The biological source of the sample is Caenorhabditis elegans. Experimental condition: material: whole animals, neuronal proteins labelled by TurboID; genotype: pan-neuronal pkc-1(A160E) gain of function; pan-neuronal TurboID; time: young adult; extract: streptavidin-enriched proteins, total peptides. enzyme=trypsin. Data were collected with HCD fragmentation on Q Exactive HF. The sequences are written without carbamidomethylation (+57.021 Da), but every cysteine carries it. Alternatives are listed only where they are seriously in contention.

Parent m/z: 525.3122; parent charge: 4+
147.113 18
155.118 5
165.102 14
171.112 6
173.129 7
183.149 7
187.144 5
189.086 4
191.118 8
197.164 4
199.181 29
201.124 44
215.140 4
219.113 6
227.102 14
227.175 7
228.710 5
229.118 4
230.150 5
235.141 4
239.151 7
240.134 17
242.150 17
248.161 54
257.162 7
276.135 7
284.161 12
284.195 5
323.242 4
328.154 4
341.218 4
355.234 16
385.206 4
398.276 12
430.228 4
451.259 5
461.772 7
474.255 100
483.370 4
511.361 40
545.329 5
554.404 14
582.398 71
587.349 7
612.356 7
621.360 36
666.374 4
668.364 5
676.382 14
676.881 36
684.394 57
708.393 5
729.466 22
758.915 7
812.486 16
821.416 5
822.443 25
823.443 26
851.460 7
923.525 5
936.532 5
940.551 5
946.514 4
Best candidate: KVLGLAFQSTLQKPIPETK
Assignment confidence: 0.99
Mods: none
Chemical formula: C97H164N24O27
Calculated monoisotopic mass: 2097.2198 Da
Precursor error: -0.0 ppm
Bond coverage: 11 of 18
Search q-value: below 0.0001
Organism: Caenorhabditis elegans
Observed mass: 2097.220 Da
Order not fixed by the main ion series: K1-G4, S9-L11, P14-I15, P16-E17
Labelled peaks:
- y1, 147.11
- LG internal, 171.11
- TL-CO internal, 187.14
- ST internal, 189.09
- AF-CO internal, 191.12
- TL internal, 215.14
- AF internal, 219.11
- PE internal, 227.10
- y4-NH3++, 229.12
- y2-H2O, 230.15
- LQ internal, 242.15
- y2, 248.16
- QK internal, 257.16
- FQ internal, 276.14
- LGL internal, 284.20
- b3-H2O, 323.24
- LGLA internal, 355.23
- b4, 398.28
- QSTL internal, 430.23
- y8-H2O++, 461.77
- y4, 474.26
- b5, 511.36
- a6, 554.40
- b6, 582.40
- y11-H2O++, 612.36
- y11++, 621.36
- y12-H2O++, 676.38
- y12-NH3++, 676.88
- y6, 684.39
- b7, 729.47
- y13++, 758.92
- y7, 812.49
- y8-NH3, 923.53
- y8, 940.55